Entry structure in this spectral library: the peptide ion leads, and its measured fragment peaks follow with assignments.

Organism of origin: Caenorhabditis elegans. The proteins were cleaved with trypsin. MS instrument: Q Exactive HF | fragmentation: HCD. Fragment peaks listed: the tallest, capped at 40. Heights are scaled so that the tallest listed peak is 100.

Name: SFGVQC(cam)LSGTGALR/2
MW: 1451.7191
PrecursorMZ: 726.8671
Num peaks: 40
101.071 14 immonium Q
120.081 22 immonium F
129.102 39 int. GV-CO
130.086 7
155.082 7
157.097 14 int. GV
175.119 20 y1
183.149 7
207.113 72 a2
217.138 5
228.133 5 int. VQ
235.108 49 b2
261.101 5 int. QC(cam)-CO
272.069 8
285.156 6 int. GVQ
288.205 6 y2
289.097 7 int. QC(cam)
292.130 100 b3
299.062 5
359.241 5 y3
363.201 40 a4
391.197 17 b4
416.260 14 y4
517.309 7 y5
522.768 18 y10-H2O^2
574.326 32 y6
661.261 7
661.363 85 y7
670.797 21
774.444 55 y8
934.475 89 y9
1044.518 7 y10-H2O
1045.508 21 y10-NH3
1046.525 5
1055.464 8
1062.534 99 y10
1161.596 5 y11
1218.636 24 y12
1219.620 15
1243.515 16
Certainty: confident

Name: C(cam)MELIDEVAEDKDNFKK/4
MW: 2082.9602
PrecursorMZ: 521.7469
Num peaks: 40
147.113 36 y1
157.134 51
167.056 40
169.052 11
173.092 11
175.118 22
185.129 28
186.123 11
201.124 24
216.080 26
245.077 51
249.123 23
264.083 31 a2
277.118 27
292.078 38 b2
299.061 54
300.063 74
301.059 82
346.972 11
362.025 9
364.150 10
418.033 14
421.121 100 b3
447.735 14 y7^2
506.210 10 a4
534.206 53 b4
536.321 11 y4
547.776 99 y9^2
552.306 32
597.310 35 y10^2
651.344 11 y5
661.365 9
690.360 35
719.345 13 y12^2
719.844 24
774.446 23
894.467 10 y7
903.484 28
1103.605 10
1291.595 10
Certainty: confident

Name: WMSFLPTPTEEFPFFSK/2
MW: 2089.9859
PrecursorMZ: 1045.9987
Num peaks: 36
144.081 5
149.071 13
159.092 46 immonium W
199.108 7 int. PT
207.114 8 int. SF-CO
218.100 5
228.773 5
234.146 5 y2
235.107 14 int. SF
245.129 5 int. FP
258.108 4
290.133 31 a2
300.171 14
318.127 22 b2
348.136 17 int. MSF-H2O
348.192 16 int. SFL
366.149 20 int. MSF
370.122 6
381.213 6 y3
387.148 21 b3-H2O
405.159 17 b3
451.238 7
479.231 9 int. MSFL
534.212 6 b4-H2O
604.256 5
620.294 7
625.333 60 y5
637.312 9
772.406 6 y6
802.362 8
901.452 5 y7
909.471 6
917.999 44
1228.581 36 y10
1426.688 100 y12
1428.674 30
Certainty: confident

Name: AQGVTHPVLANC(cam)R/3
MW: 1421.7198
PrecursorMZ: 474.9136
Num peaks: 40
104.053 5
110.071 75 immonium H
129.102 22
130.087 6
136.076 5
147.112 13
150.066 6
157.133 8 int. LA-CO
159.076 4
166.050 18
169.133 5 int. PV-CO
175.118 7 y1
183.077 29 b2-NH3
185.129 6 int. LA
187.070 6
193.109 6
197.129 5 int. PV
200.103 25 b2
211.118 8
217.079 5
221.102 4
239.114 16 b3-H2O
244.165 6
326.275 4
367.210 16
377.191 4
395.203 6 int. GVTH
415.223 16 y7^2
449.195 5 y3
520.230 18 y4
578.304 7
586.852 7
612.318 22 y11^2
633.314 17 y5
649.329 17
667.837 7 y12-NH3^2
702.363 6
732.388 6 y6
762.405 5
829.434 100 y7
Certainty: confident